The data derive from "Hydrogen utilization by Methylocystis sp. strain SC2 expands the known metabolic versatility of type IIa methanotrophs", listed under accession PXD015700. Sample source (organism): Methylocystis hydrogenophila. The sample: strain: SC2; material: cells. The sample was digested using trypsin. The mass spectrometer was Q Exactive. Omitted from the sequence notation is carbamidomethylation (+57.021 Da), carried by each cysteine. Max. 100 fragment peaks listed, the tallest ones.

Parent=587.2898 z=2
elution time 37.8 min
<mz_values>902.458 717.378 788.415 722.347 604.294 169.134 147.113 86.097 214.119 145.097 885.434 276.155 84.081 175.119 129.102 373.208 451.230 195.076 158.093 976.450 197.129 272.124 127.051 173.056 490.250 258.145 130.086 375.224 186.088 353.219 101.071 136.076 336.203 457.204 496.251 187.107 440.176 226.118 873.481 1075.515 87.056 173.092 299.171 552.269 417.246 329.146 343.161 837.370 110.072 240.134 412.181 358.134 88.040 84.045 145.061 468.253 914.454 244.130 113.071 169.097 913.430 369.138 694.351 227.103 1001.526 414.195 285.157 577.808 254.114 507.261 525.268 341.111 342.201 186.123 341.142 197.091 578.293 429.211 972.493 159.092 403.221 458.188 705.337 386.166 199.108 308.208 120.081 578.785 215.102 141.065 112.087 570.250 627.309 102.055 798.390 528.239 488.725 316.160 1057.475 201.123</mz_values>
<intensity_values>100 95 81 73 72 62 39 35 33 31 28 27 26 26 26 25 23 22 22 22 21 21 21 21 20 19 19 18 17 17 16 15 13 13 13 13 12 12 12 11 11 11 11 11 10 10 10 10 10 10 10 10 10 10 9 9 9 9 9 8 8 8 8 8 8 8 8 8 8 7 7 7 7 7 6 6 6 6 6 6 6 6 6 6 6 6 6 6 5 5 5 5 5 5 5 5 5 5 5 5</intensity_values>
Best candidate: GDVNALNDVEK 99%
Formula: C48H80N14O20
Intensity explained: 56%
Measured neutral mass: 1172.565 Da
Stretches of unproven order: G1-D2
Assigned peaks:
| m/z | ion |
|---|---|
| 147.11 | y1 |
| 276.16 | y2 |
| 375.22 | y3 |
| 490.25 | y4 |
| 604.29 | y5 |
| 717.38 | y6 |
| 788.42 | y7 |
| 902.46 | y8 |
| 1001.53 | y9 |
| 173.06 | b2 |
| 272.12 | b3 |
| 386.17 | b4 |
| 457.20 | b5 |
| 129.10 | y1-H2O |
| 130.09 | y1-NH3 |
| 258.15 | y2-H2O |
| 885.43 | y8-NH3 |
| 254.11 | b3-H2O |
| 369.14 | b4-NH3 |
| 440.18 | b5-NH3 |
| 145.06 | a2 |
| 244.13 | a3 |
| 429.21 | a5 |
| 158.09 | internal NA-CO |
| 186.09 | internal NA |
| 186.12 | internal VN-CO |
| 187.11 | internal DV-CO |
| 214.12 | internal VN |
| 215.10 | internal DV |
| 285.16 | internal VNA |
| 299.17 | internal NAL |
| 329.15 | internal DVN |
| 343.16 | internal LND |
| 414.20 | internal ALND |
| 458.19 | internal NDVE |
| 84.05 | immonium E-H2O |
| 84.08 | immonium K-NH3 |
| 86.10 | immonium L/I |
| 87.06 | immonium N |
| 88.04 | immonium D |
| 102.06 | immonium E |